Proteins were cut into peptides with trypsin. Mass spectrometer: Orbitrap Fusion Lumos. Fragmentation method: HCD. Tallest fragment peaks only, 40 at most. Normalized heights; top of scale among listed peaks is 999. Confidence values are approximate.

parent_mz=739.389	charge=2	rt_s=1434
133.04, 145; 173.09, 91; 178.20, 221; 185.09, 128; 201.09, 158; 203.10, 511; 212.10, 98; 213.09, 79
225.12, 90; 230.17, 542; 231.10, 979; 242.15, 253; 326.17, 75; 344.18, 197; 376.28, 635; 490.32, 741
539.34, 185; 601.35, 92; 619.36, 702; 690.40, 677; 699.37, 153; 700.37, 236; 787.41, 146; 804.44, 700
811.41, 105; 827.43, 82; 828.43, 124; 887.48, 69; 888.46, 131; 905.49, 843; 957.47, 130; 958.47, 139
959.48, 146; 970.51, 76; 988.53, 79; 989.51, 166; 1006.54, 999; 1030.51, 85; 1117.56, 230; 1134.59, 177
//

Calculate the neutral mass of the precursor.
Using (m/z − 1.00728) × 2, the mass is 1476.763 Da.

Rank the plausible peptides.
- TELQTTNAENK[TMT6plex] (99%)

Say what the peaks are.
376.28 -> y1+, 490.32 -> y2+, 619.36 -> y3+, 690.40 -> y4+, 804.44 -> y5+, 905.49 -> y6+, 1006.54 -> y7+, 1134.59 -> y8+, 231.10 -> b2+, 344.18 -> b3+, 601.35 -> y3-H2O+, 787.41 -> y5-NH3+, 887.48 -> y6-H2O+, 888.46 -> y6-NH3+, 988.53 -> y7-H2O+, 989.51 -> y7-NH3+, 1117.56 -> y8-NH3+, 213.09 -> b2-H2O+, 326.17 -> b3-H2O+, 203.10 -> a2+, 173.09 -> internal-AE-CO, 201.09 -> internal-AE, 242.15 -> internal-LQ, 230.17 -> whole tag